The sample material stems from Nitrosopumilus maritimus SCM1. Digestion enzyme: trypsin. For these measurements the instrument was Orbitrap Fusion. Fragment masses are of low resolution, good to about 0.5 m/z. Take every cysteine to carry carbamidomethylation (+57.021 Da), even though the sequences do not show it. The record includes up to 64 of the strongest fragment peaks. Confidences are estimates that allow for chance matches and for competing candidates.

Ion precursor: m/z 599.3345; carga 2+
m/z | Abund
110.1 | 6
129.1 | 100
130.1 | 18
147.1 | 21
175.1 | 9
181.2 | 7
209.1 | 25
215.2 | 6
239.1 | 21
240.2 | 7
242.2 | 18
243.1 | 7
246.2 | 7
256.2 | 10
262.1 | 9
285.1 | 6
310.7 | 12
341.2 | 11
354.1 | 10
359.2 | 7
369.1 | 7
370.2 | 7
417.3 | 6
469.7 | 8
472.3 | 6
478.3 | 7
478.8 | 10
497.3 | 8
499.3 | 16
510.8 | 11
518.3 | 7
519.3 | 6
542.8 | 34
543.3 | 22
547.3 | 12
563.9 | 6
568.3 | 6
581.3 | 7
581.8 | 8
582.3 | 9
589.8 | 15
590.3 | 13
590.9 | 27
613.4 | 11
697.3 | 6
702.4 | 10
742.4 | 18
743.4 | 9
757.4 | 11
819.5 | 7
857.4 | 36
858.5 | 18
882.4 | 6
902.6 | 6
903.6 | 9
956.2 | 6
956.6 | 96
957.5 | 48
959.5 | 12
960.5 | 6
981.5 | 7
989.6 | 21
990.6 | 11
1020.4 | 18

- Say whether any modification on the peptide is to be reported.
  No modification to report.

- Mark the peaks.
  956.6 [y8] | 957.5 [y8+i] | 857.4 [y7] | 542.8 [y9(2+)] | 242.2 [b2] | 742.4 [y6] | 858.5 [y7+i] | 499.3 [y4] | 590.3 [prec-18(2+)] | 613.4 [y5] | 341.2 [b3] | 478.8 [y8(2+)] | 175.1 [y1] | 743.4 [y6+i] | 469.7 [y8-18(2+)] | 568.3 [b5-17] | 882.4 [a8]

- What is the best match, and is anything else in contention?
  IKVDENPNIR
P(correct): 0.99
Runners-up: none

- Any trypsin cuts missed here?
  After K2; 1 in total.

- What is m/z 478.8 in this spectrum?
  mz=478.8; ion=y8(2+); description=the last 8 residues (VDENPNIR), charge 2+

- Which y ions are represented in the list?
  y1, y4, y5, y6, y7, y8 and y9.

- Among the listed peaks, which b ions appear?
  b2 and b3.